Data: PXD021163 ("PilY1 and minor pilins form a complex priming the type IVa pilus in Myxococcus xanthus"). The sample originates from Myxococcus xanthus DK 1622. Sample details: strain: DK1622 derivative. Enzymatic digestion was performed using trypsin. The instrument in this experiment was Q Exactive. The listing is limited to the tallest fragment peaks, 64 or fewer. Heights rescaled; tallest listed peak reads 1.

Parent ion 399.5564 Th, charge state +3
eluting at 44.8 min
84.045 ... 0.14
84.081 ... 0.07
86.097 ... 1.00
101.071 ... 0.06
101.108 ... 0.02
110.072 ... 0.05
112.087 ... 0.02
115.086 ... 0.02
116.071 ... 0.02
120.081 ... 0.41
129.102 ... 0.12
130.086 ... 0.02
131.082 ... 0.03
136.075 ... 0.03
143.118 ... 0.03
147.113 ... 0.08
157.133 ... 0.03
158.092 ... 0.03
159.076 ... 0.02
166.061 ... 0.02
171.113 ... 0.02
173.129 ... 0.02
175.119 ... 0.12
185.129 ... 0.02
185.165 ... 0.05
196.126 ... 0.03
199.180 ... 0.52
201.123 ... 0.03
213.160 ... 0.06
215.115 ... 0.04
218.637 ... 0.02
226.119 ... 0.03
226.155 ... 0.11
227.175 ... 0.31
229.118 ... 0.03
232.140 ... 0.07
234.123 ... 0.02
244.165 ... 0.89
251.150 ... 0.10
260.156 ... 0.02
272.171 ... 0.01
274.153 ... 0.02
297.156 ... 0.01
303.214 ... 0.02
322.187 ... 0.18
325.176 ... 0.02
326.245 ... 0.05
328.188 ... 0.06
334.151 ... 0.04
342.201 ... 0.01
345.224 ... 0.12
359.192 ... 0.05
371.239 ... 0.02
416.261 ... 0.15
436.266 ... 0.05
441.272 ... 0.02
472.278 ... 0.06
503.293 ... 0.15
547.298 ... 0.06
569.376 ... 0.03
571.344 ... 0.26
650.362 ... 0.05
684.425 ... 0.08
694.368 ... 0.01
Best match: LHAPQFSALGR [high]
Mods: none; Formula: C54H85N17O14; Intensity explained: 47%; Cleavages seen: 8 of 10; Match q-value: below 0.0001; Observed mass: 1195.647 Da
Assignments:
- imm(Q-NH3), 84.05
- imm(L/I), 86.10
- imm(Q), 101.07
- imm(H), 110.07
- imm(R-NH3), 112.09
- imm(F), 120.08
- int SA-CO, 131.08
- int LG-CO, 143.12
- int AL-CO, 157.13
- y1-NH3, 158.09
- int SA, 159.08
- int LG, 171.11
- y1, 175.12
- int AL, 185.13
- y2-NH3, 215.12
- int PQ, 226.12
- y2, 232.14
- b2, 251.15
- b5++, 274.15
- int APQ, 297.16
- b3, 322.19
- y3, 345.22
- y4, 416.26
- y5, 503.29
- b5, 547.30
- y6, 650.36
- b6, 694.37